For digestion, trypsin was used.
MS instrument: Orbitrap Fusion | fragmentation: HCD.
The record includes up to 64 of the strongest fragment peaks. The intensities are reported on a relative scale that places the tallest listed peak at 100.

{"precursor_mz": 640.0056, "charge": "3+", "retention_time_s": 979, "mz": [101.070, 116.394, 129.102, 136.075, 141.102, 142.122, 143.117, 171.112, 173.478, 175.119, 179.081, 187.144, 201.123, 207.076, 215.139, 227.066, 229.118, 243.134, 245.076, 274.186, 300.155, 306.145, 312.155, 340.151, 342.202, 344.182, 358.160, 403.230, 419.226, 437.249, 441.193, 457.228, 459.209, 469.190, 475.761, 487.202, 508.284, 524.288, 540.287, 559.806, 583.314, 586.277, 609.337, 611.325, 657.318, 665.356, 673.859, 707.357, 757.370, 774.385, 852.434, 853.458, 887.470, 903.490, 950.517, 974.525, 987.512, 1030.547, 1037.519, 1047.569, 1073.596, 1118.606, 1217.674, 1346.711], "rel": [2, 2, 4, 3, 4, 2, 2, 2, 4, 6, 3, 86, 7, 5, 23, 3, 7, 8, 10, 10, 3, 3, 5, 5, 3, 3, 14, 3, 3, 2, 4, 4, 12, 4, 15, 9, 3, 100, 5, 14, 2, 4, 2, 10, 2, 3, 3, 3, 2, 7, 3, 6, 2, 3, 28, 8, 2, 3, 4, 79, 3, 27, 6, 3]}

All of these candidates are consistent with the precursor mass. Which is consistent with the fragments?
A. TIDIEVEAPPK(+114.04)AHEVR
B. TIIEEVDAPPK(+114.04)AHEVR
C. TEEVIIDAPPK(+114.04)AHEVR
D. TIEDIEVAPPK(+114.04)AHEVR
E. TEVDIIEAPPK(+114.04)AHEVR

Option D. Totals of matched b and y ions: 16 for A, 14 for B, 15 for C, 20 for D and 12 for E.

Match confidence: confident, 99%
What each peak is: int VA-CO at 143.117, int VA at 171.112, y1 at 175.119, a2 at 187.144, int DI-CO at 201.123, b2 at 215.139, int ED-H2O at 227.066, int DI at 229.118, int IE at 243.134, int ED at 245.076, y2 at 274.186, int EVA at 300.155, int IED-H2O at 340.151, int IEV at 342.202, b3 at 344.182, int IED at 358.160, y3 at 403.230, int PPK(+114.04) at 437.249, b4-H2O at 441.193, int DIEV at 457.228, b4 at 459.209, y7++ at 475.761, int EDIE at 487.202, int APPK(+114.04) at 508.284, y8++ at 524.288, y4 at 540.287, y9++ at 559.806, y10++ at 609.337, y5 at 611.325, y11-NH3++ at 665.356, y11++ at 673.859, int PPK(+114.04)AHE at 774.385, y14++ at 852.434, y6 at 853.458, y7 at 950.517, y8-NH3 at 1030.547, y8 at 1047.569, y9 at 1118.606, y10 at 1217.674, y11 at 1346.711